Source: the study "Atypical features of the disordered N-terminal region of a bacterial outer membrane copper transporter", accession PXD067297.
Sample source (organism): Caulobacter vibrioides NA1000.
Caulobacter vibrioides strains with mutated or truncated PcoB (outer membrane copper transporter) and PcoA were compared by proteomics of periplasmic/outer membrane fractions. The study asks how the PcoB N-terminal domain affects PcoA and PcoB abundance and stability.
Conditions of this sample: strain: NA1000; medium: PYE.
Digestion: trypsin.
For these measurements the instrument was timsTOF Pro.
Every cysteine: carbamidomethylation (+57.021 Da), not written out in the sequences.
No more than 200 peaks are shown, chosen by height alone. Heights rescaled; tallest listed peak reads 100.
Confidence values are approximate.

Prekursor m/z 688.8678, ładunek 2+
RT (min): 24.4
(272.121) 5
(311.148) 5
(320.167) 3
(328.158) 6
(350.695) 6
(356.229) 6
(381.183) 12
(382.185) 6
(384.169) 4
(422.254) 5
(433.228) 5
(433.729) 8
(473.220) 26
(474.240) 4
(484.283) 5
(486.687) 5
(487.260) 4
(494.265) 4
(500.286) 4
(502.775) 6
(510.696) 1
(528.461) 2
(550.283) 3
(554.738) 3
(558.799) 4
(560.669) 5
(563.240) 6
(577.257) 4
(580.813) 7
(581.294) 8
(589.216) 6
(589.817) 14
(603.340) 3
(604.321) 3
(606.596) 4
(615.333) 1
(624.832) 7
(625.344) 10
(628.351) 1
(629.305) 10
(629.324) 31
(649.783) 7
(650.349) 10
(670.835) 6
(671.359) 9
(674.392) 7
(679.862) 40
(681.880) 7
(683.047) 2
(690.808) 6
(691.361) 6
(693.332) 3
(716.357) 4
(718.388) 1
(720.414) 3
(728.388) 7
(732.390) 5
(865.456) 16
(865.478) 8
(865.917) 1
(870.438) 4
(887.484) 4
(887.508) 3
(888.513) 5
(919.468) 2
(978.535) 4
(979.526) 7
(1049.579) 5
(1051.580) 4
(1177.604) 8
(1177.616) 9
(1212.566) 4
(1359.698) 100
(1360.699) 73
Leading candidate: QAQALHVRPDLE
Conf.: near certain, 99%
Modified residues: none
Theoretical neutral mass: 1375.7208 Da
Mass error: +0.2 ppm
Matched intensity: 31%
Backbone bonds with an ion: 10 of 11
Peptide ends: one end was not made by the enzyme
Fragment assignments:
mz,ion
473.220,y4+
629.324,y5+
728.388,y6+
865.456,y7+
433.228,y7++
978.535,y8+
1049.579,y9+
1177.616,y10+
624.832,y11++
328.158,b3+
558.799,b10++
615.333,b11++
580.813,y10-NH3++
381.183,b4-H2O+
494.265,b5-H2O+
887.484,b8-NH3+
550.283,b10-NH3++
679.862,parent-H2O++
382.185,b4-H2O+ isotope